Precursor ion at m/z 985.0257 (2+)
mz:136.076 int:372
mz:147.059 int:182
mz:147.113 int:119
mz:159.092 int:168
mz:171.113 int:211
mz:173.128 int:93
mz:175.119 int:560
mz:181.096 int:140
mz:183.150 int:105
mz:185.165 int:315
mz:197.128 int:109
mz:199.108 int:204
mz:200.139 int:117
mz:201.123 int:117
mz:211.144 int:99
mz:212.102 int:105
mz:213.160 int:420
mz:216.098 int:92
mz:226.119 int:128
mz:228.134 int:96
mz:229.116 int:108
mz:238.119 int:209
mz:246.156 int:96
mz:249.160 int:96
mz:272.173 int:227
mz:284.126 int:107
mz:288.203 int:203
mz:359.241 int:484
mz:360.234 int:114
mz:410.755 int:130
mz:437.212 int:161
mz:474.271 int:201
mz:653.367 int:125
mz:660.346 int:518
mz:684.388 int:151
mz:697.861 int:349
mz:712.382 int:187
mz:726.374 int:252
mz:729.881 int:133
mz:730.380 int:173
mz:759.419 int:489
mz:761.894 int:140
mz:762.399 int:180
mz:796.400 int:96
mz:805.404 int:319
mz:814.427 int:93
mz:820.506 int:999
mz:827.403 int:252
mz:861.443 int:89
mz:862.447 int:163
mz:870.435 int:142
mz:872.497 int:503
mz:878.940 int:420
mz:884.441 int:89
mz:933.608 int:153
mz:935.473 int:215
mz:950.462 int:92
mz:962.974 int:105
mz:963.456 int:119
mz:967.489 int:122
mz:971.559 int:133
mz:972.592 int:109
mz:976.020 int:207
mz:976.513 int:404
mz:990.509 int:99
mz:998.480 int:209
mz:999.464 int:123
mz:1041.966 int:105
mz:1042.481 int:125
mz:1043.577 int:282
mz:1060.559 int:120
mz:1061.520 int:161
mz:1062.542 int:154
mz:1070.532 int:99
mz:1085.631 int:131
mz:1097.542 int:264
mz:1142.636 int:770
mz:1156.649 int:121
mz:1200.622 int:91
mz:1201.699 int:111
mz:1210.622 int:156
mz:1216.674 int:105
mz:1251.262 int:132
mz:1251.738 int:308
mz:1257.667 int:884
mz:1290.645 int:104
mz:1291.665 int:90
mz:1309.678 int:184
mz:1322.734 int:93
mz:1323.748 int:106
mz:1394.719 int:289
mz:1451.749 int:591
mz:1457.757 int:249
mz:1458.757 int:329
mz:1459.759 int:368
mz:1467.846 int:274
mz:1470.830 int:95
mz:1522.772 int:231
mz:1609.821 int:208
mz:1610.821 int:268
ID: VLFSAGHDGNVIVWDLAR (99%)
Mods: none | Molecular formula: C90H137N25O25 | Monoisotopic mass: 1968.0217 Da | Cleavages seen: 17 of 17 | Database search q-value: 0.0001 | Taxon: Homo sapiens | Residues the ladder does not order: none
Interpreted peaks:
| m/z | ion |
|---|---|
| 159.092 | imm W |
| 175.119 | y1 |
| 185.165 | a2 |
| 213.160 | b2 |
| 216.098 | SAG internal |
| 246.156 | y2 |
| 359.241 | y3 |
| 360.234 | b3 |
| 474.271 | y4 |
| 660.346 | y5 |
| 684.388 | a7 |
| 697.861 | y12++ |
| 712.382 | b7 |
| 726.374 | y13++ |
| 759.419 | y6 |
| 761.894 | y14++ |
| 762.399 | y14++ M+1 |
| 796.400 | y15-H2O++ |
| 805.404 | y15++ |
| 827.403 | b8 |
| 862.447 | b16++ |
| 870.435 | y16-NH3++ |
| 872.497 | y7 |
| 878.940 | y16++ |
| 884.441 | b9 |
| 935.473 | y17++ |
| 971.559 | y8 |
| 976.020 | p-H2O++ |
| 976.513 | p-NH3++ |
| 998.480 | b10 |
| 1085.631 | y9 |
| 1097.542 | b11 |
| 1142.636 | y10 |
| 1210.622 | b12 |
| 1257.667 | y11 |
| 1291.665 | b13-H2O |
| 1309.678 | b13 |
| 1394.719 | y12 |
| 1451.749 | y13 |
| 1522.772 | y14 |
| 1609.821 | y15 |
| 1610.821 | b15 |

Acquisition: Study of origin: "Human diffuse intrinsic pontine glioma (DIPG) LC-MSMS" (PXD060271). Origin (species): Homo sapiens. Whole cell lysates pulled down with anti-Flag affinity gel; eluates run on SDS-PAGE, Coomassie-stained, all bands excised and in-gel digested; LC-MS/MS on Q Exactive HF; proteins searched against human UniProt at 1% FDR. Sample conditions: material: cells; extract: anti-Flag immunoprecipitation. Digestion was done with trypsin. Instrument: Q Exactive HF; fragmentation: HCD.